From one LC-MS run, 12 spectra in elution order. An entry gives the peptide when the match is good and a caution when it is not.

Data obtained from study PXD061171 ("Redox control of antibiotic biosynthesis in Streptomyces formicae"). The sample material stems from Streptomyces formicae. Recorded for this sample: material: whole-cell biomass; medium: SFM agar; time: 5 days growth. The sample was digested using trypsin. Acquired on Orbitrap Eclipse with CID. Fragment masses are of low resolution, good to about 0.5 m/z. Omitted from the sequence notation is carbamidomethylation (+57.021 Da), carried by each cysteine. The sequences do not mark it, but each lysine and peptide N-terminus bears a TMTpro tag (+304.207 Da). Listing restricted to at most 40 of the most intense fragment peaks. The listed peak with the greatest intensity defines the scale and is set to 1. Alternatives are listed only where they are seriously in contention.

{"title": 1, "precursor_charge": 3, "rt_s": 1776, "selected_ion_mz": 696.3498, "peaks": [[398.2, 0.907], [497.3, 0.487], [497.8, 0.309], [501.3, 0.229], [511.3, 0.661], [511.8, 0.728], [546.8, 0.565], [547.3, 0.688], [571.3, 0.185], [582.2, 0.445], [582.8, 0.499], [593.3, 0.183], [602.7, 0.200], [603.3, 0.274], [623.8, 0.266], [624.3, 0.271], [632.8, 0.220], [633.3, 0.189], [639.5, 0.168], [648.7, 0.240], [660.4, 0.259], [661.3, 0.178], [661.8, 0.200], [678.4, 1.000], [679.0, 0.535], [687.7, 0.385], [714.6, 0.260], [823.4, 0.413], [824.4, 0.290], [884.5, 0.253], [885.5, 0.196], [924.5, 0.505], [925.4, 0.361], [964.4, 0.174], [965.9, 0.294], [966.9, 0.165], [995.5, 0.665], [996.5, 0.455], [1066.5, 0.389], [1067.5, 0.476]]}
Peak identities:
y6+ 603.3
y8+ 823.4
y9+ 924.5
y10+ 995.5
y11+ 1066.5
y12++ 602.7
b2+ 571.3
b6+ 884.5
b7++ 511.3
b8++ 546.8
b9++ 582.8
b10++ 632.8
b11++ 661.8
y12-H2O++ 593.3
b10-H2O++ 623.8
y9+ M+1 925.4
y10+ M+1 996.5
Top hit: HEQGAGHAATGYAQATGR [90%]
Species: Streptomyces formicae
Precursor neutral mass: 2086.028 Da

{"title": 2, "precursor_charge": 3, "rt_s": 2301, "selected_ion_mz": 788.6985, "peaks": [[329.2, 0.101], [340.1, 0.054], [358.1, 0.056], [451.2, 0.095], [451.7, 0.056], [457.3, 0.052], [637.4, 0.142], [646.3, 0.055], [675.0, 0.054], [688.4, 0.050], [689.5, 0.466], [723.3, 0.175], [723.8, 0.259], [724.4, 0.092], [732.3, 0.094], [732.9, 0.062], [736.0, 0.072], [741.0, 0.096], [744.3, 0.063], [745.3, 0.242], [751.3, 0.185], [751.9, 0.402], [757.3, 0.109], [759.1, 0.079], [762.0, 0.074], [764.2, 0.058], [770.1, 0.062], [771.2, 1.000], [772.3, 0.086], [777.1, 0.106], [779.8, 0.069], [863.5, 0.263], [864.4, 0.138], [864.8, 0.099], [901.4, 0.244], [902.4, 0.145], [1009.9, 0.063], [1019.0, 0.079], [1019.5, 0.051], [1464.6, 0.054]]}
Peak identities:
y3+ 329.2
y9+ 901.4
y9++ 451.2
y15++ 751.3
y17++ 864.8
b4+ 637.4
b6+ 863.5
b10++ 646.3
b12++ 732.3
b12-H2O++ 723.3
y9+ M+1 902.4
Top hit: GSTSPEPEDSTAPSDDSAPGR [60%]
Precursor neutral mass: 2363.074 Da

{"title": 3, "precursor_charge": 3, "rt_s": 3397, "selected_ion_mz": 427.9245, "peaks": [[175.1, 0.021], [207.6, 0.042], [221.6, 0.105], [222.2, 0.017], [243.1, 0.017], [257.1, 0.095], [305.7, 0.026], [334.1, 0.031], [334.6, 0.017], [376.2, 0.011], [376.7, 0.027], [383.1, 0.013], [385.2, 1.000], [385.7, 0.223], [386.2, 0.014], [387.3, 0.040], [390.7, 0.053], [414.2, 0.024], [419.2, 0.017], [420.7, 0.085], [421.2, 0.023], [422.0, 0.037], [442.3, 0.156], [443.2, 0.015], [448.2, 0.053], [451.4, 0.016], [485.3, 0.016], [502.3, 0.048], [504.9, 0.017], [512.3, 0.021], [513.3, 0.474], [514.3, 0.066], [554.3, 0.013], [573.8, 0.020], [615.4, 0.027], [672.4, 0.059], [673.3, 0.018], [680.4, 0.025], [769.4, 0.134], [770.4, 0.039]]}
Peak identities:
y1+ 175.1
y3+ 387.3
y4+ 502.3
y5+ 615.4
y6+ 672.4
y7+ 769.4
y7++ 385.2
y8++ 420.7
b1+ 442.3
b1++ 221.6
b2+ 513.3
b3++ 305.7
b4++ 334.1
b5++ 390.7
b6++ 448.2
a1+ 414.2
y2-NH3+ or b2++ 257.1
b1+ M+1 443.2
b2+ M+1 514.3
y6+ M+1 673.3
y7+ M+1 770.4
Top hit: HAPGLDLVR [99%]
Species: Streptomyces formicae
Precursor neutral mass: 1280.752 Da

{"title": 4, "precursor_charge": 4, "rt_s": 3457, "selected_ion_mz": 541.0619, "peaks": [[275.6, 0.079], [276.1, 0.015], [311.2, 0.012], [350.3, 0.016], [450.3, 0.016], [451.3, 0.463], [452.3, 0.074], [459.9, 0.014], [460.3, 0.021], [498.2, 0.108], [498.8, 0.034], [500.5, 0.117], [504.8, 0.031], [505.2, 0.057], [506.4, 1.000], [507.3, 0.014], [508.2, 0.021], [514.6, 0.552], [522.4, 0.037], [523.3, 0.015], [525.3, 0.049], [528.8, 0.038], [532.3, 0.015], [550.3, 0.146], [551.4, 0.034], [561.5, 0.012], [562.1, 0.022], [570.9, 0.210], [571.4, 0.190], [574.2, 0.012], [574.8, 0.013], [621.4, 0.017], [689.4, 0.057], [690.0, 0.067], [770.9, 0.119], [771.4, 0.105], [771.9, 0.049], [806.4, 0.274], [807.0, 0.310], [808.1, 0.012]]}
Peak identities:
y1+ 451.3
y2+ 550.3
y2++ 275.6
b10++ 689.4
b11++ 770.9
b11+++ 514.6
b12++ 806.4
b13+++ 570.9
y1+ M+1 452.3
y2+ M+1 551.4
Top hit: IAAHEHAITEYAVK [90%]
Species: Streptomyces formicae
Precursor neutral mass: 2160.218 Da

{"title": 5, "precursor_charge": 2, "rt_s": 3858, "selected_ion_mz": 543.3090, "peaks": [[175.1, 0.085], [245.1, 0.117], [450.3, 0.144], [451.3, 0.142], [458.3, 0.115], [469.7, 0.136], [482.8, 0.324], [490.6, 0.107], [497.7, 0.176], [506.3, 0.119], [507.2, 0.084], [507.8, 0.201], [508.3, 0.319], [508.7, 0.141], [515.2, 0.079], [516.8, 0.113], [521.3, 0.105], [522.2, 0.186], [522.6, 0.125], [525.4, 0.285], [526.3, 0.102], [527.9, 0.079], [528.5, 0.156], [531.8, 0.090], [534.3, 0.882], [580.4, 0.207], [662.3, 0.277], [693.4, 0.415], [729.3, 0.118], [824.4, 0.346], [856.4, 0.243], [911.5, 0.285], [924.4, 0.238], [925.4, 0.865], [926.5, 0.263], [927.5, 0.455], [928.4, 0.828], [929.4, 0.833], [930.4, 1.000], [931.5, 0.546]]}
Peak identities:
y1+ 175.1
y4+ 506.3
b3+ 580.4
b4+ 693.4
b5+ 824.4
b6+ 911.5
p-H2O++ 534.3
Top hit: GAFLMSR [95%]
Species: Streptomyces formicae
Precursor neutral mass: 1084.603 Da

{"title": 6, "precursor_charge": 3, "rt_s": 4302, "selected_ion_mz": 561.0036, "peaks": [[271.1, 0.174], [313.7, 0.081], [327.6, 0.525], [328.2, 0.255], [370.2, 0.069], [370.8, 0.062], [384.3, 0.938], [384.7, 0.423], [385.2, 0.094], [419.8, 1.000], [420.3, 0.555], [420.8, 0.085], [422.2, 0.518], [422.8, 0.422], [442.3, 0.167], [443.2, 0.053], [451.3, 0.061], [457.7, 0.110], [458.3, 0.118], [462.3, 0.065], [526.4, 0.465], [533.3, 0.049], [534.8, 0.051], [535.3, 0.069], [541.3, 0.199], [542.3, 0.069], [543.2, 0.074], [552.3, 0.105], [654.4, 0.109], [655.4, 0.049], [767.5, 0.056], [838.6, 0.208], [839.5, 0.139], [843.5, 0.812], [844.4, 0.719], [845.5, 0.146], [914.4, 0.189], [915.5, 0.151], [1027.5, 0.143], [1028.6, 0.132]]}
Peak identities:
y7+ 843.5
y7++ 422.2
y8+ 914.4
y8++ 457.7
y9+ 1027.5
b1+ 442.3
b2+ 541.3
b3+ 654.4
b3++ 327.6
b4+ 767.5
b4++ 384.7
b5+ 838.6
b5++ 419.8
b2++ or y2-NH3+ 271.1
b1+ M+1 443.2
b2+ M+1 542.3
b3+ M+1 655.4
b5+ M+1 839.5
Top hit: HVLLAPDETILR [90%]
Species: Streptomyces formicae
Precursor neutral mass: 1679.989 Da

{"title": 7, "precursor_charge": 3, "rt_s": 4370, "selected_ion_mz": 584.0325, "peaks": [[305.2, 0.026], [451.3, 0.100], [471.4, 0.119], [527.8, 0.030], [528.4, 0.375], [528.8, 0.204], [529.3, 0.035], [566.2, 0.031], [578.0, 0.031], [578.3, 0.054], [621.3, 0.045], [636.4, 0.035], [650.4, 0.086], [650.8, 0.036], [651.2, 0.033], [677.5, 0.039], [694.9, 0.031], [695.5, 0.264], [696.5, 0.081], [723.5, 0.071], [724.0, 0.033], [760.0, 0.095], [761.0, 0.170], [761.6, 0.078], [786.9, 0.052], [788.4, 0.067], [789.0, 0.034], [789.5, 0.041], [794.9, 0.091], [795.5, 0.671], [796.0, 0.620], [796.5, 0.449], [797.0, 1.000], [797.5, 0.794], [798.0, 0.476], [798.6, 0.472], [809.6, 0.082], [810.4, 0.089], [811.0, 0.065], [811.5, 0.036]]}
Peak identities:
y1+ 451.3
y3+ 695.5
y4+ 809.6
y5++ 621.3
y6++ 694.9
b3++ 471.4
b4++ 528.4
b6++ 650.4
y3-H2O+ 677.5
y3+ M+1 696.5
Top hit: GFKNPFK [90%]
Species: Streptomyces formicae
Precursor neutral mass: 1749.076 Da

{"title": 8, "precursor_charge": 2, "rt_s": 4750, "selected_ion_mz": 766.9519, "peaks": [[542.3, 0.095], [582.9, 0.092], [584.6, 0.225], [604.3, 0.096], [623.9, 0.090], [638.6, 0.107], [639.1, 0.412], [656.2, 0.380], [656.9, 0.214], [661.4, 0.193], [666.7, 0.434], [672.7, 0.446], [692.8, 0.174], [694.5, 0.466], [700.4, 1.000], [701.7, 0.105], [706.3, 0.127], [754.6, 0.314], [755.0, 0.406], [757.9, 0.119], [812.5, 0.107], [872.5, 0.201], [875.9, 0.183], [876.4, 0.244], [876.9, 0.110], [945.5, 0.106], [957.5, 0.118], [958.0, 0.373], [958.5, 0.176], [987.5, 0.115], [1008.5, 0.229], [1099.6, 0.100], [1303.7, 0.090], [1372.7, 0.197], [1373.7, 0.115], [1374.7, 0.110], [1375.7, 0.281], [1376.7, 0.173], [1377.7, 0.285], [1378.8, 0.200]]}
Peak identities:
y7+ 872.5
y8+ 987.5
b4+ 661.4
p-H2O++ 757.9
Top hit: GAIDLELQITR [60%]
Precursor neutral mass: 1531.889 Da

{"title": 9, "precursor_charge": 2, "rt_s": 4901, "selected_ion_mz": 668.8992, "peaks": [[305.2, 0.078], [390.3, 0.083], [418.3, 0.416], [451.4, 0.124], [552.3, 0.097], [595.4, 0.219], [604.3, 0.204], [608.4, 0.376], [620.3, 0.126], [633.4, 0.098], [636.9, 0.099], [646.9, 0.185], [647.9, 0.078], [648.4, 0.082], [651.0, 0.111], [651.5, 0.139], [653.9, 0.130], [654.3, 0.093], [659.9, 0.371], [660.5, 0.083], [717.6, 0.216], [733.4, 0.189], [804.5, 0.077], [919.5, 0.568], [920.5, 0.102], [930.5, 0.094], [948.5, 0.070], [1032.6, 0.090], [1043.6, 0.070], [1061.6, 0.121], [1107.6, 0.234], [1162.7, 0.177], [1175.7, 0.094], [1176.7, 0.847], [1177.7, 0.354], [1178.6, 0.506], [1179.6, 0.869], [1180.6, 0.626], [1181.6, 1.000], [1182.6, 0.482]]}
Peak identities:
y6+ 620.3
y7+ 733.4
y8+ 919.5
b1+ 418.3
b2+ 604.3
b3+ 717.6
b4+ 804.5
b6+ 948.5
b7+ 1061.6
b8+ 1162.7
y8-H2O++ 451.4
b6-H2O+ 930.5
b7-H2O+ 1043.6
a1+ 390.3
p-H2O++ 659.9
y8+ M+1 920.5
Top hit: LWLSGSLTR [99%]
Species: Streptomyces formicae
Precursor neutral mass: 1335.784 Da

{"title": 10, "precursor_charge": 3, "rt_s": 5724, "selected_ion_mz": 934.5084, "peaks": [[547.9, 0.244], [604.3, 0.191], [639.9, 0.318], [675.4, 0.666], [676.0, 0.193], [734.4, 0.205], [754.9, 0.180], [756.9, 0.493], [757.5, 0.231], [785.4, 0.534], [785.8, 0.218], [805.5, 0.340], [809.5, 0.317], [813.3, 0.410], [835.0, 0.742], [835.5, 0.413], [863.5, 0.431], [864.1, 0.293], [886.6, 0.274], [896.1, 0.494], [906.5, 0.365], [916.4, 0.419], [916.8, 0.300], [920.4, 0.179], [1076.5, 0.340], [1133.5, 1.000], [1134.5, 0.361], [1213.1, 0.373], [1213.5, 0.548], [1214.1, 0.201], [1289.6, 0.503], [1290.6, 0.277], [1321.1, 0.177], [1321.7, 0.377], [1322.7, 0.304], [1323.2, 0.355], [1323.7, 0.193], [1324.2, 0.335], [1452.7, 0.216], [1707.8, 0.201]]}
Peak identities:
y9+ 1076.5
y10+ 1133.5
y12+ 1289.6
y13+ 1452.7
y16+ 1707.8
b4++ 547.9
b5++ 604.3
b6++ 639.9
b7++ 675.4
b8++ 756.9
b9++ 785.4
b10++ 835.0
b11++ 863.5
y10+ M+1 1134.5
y12+ M+1 1290.6
Top hit: VKEELAAYGVGPEWFGLGDR [90%]
Species: Streptomyces formicae
Precursor neutral mass: 2800.503 Da

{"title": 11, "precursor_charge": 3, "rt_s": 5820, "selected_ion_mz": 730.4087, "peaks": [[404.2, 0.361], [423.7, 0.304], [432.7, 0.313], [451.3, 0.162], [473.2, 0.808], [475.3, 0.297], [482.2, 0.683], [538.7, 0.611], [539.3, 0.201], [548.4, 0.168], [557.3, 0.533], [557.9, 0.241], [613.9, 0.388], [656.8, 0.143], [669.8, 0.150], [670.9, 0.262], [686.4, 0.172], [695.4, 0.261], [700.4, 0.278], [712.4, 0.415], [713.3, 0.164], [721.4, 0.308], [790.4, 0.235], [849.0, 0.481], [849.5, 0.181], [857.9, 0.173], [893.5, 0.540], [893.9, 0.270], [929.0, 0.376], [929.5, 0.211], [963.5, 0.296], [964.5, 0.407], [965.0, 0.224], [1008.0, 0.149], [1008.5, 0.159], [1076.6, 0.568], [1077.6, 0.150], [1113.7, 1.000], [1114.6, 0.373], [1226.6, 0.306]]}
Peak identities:
y4+ 404.2
y5+ 475.3
y8+ 790.4
y11+ 1113.7
y11++ 557.3
y12+ 1226.6
y12++ 613.9
b7+ 963.5
b8+ 1076.6
b11++ 700.4
b14++ 857.9
b15++ 893.5
b16++ 929.0
b17++ 964.5
b18++ 1008.5
y11-H2O++ 548.4
b14-H2O++ 849.0
b8+ M+1 1077.6
y11+ M+1 1114.6
Top hit: SGAENTVLPLLDTVAAASR [90%]
Species: Streptomyces formicae
Precursor neutral mass: 2188.204 Da

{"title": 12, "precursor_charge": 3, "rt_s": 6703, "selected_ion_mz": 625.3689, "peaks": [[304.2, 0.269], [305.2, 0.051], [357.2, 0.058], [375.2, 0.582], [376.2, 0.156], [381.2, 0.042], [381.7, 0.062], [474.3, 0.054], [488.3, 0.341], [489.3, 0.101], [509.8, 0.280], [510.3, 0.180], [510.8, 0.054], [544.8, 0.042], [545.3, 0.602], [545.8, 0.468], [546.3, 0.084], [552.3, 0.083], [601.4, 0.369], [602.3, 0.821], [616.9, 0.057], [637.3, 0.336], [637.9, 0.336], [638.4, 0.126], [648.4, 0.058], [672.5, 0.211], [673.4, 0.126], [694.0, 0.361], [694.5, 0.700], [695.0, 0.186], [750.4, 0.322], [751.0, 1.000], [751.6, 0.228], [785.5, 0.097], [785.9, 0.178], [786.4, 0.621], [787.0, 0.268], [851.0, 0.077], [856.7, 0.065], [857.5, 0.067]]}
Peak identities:
y2+ 304.2
y3+ 375.2
y4+ 488.3
y5+ 601.4
y6+ 672.5
y7+ 785.5
y8+ 856.7
b3+ 648.4
b7++ 509.8
b8++ 545.3
b9++ 602.3
b10++ 637.9
b11++ 694.0
b12++ 750.4
b13++ 786.4
y3-H2O+ 357.2
y3+ M+1 376.2
y4+ M+1 489.3
Top hit: TELIADAALALLAER [99%]
Species: Streptomyces formicae
Precursor neutral mass: 1873.085 Da